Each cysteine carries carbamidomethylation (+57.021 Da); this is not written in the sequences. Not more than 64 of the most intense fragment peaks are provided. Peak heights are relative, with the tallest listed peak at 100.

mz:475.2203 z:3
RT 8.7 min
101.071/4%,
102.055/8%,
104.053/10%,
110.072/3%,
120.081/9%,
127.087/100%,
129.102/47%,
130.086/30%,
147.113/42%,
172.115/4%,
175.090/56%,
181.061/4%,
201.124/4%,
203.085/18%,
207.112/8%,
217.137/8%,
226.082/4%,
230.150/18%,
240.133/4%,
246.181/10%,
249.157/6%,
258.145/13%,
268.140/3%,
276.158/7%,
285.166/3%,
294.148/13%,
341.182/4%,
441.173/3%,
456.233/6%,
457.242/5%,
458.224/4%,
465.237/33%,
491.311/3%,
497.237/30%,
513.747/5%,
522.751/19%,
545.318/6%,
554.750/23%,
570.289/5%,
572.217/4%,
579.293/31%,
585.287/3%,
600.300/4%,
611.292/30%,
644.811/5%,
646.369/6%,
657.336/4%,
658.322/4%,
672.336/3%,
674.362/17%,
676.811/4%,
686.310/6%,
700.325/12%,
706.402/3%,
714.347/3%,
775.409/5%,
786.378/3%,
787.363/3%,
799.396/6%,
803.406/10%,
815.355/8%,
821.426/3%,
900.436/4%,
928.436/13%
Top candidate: AMIDSRTPEEM(ox)K
Estimated probability: 0.90
Other possibilities: none in contention
Modifications: oxidation on M11 | Elemental formula: C57H98N16O22S2 | Calculated monoisotopic mass: 1422.6483 Da | Precursor error: -6.5 ppm | Bond coverage: 6 of 11 | From protein: Ras GTPase-activating-like protein IQGAP2 (IQGAP2, Q13576) | Residues: 1343-1354 | Species: Homo sapiens
Fragment assignments: 175.090 -> a2; 129.102 -> y1-H2O; 147.113 -> y1; 465.237 -> y8-CH4SO²⁺; 579.293 -> y10-CH4SO²⁺; 130.086 -> y1-NH3; 497.237 -> y8²⁺; 611.292 -> y10²⁺; 554.750 -> y9²⁺; 522.751 -> y9-CH4SO²⁺; 203.085 -> b2; 230.150 -> y2-CH4SO; 294.148 -> y2; 104.053 -> immonium M; 102.055 -> immonium E; 644.811 -> y11-CH4SO²⁺; 676.811 -> y11²⁺; 585.287 -> y5-CH4SO

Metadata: Taxon: Homo sapiens. Protein cleavage by trypsin. The experiment used HCD for fragmentation.